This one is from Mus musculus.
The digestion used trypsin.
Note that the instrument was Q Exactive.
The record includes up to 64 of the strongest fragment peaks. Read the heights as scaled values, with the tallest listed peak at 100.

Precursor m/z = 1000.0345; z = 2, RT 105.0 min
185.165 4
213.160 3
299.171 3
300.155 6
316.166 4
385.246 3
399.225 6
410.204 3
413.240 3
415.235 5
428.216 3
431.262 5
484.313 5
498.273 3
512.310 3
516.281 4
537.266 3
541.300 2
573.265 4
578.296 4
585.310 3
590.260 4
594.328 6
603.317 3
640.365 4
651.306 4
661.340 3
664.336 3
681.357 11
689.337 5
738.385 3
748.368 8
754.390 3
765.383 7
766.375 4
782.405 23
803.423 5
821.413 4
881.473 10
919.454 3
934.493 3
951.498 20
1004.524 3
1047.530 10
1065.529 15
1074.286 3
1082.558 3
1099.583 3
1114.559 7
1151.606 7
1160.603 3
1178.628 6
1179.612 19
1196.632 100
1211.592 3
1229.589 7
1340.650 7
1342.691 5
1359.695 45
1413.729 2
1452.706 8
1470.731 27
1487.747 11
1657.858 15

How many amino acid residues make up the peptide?
Its length is 18 residues.

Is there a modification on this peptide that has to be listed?
No, none.

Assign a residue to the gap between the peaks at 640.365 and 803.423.
The interval measures 163.058 and matches tyrosine (Y), residue mass 163.063.

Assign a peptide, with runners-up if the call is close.
VLEGLQYPFAVTSYGKNL 99%

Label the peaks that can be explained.
431.262 (y4); 594.328 (y5); 681.357 (y6); 782.405 (y7); 881.473 (y8); 1099.583 (y10); 1196.632 (y11); 1359.695 (y12); 1487.747 (y13); 1657.858 (y15); 213.160 (b2); 399.225 (b4); 512.310 (b5); 640.365 (b6); 803.423 (b7); 934.493 (b17^2); 664.336 (y6-NH3); 765.383 (y7-NH3); 1082.558 (y10-NH3); 1178.628 (y11-H2O); 1179.612 (y11-NH3); 1470.731 (y13-NH3); 185.165 (a2); 484.313 (a5); 299.171 (GLQ internal); 300.155 (LEG internal); 316.166 (PFA internal); 413.240 (LEGL internal); 415.235 (PFAV internal); 428.216 (EGLQ internal); 516.281 (PFAVT internal); 603.317 (PFAVTS internal)